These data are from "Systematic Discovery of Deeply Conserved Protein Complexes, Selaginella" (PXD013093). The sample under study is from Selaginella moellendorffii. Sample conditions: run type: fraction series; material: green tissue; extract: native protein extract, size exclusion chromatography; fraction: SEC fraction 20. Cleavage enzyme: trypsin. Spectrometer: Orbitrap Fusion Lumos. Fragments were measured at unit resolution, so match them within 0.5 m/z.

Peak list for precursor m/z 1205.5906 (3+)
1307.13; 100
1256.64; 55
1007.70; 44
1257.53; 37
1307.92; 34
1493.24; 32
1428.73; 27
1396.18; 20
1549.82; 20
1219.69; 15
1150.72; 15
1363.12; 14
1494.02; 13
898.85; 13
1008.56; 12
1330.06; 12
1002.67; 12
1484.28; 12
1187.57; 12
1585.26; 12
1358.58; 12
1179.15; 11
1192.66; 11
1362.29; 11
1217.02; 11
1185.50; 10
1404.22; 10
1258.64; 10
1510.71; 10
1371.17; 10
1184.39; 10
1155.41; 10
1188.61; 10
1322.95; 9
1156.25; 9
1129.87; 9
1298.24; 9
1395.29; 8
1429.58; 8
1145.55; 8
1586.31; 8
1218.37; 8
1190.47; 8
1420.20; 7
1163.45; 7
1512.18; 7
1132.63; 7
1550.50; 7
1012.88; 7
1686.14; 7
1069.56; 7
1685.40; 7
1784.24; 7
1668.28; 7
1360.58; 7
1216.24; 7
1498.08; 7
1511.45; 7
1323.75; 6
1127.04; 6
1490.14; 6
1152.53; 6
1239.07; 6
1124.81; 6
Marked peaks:
* 898.85 = y16++
* 1012.88 = y18++ +DL
* 1069.56 = y19++ +I
* 1307.13 = y24++
* 1371.17 = y25++ +Q
* 1428.73 = y26++ +D
* 1493.24 = y27++ +E
* 1549.82 = y28++ +L
* 1585.26 = y29++ +A
* 1362.29 = y25-H2O++
Top hit: AFQVALEDQPGGTYIDLPSDVLHEN[Deamidated]ISVEEAEK
Confidence: 75%
Close rivals: none of these (confidence 25%)
Precursor neutral mass: 3613.750 Da